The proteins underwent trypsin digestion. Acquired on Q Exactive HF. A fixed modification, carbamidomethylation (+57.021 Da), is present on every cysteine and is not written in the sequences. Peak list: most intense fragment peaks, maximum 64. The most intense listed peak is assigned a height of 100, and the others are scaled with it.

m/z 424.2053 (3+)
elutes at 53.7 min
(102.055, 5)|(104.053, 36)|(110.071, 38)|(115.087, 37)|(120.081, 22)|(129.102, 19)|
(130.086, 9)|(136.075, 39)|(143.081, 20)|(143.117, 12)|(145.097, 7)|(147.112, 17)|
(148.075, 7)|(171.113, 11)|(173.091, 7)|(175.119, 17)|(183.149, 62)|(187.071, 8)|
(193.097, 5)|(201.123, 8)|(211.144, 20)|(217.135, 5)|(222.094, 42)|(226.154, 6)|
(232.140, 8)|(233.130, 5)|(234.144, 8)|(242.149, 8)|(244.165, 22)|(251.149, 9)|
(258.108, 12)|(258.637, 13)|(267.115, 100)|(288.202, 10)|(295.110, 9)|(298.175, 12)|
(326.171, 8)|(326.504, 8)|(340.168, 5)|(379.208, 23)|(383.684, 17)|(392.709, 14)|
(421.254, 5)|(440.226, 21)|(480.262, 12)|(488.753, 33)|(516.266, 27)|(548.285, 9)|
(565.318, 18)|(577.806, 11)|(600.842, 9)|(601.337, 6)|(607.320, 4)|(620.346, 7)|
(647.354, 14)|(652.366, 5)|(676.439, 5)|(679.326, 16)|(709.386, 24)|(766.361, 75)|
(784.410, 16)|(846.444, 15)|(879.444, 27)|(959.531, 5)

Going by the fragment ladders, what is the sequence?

Since the precursor at m/z 424.2053 has charge 3+, its neutral mass is 1269.594 Da.

y ladder (C-terminus first), start = water + proton (19.018):
y1 175.119: +156.101 = R
y2 232.140: +57.021 = G
y3 379.208: +147.068 = F
y4 516.266: +137.058 = H
y5 679.326: +163.060 = Y
y6 766.361: +87.035 = S
y7 879.444: +113.083 = L/I
Remaining mass between the last y ion and MH+: 391.16 = a gap that this step does not resolve

Putting the steps together: (391.16 Da)LSYHFGR. This is not a full sequence. Leu and Ile weigh the same, so both are written L.

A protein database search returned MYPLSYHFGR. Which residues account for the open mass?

391.16 Da is MYP, whose residues add up to 391.157.
The peptide's calculated mass is 1269.596 Da.

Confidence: 0.99
Ions assigned: 104.053 = imm M, 110.071 = imm H, 120.081 = imm F, 136.075 = imm Y, 175.119 = y1, 183.149 = internal-PL-CO, 201.123 = internal-LS, 211.144 = internal-PL, 232.140 = y2, 258.637 = y4^2, 267.115 = a2, 295.110 = b2, 298.175 = internal-PLS, 326.171 = y8^3, 326.504 = y8^3 M+1, 340.168 = y5^2, 379.208 = y3, 383.684 = y6^2, 440.226 = y7^2, 488.753 = y8^2, 516.266 = y4, 679.326 = y5, 766.361 = y6, 879.444 = y7
Looks chimeric with: AAGILHGLGFTSK (3+, m/z 424.57): 143.081 = b2, 147.112 = y1, 234.144 = y2, 620.346 = b7, 652.366 = y6, 709.386 = y7, 846.444 = y8, 959.531 = y9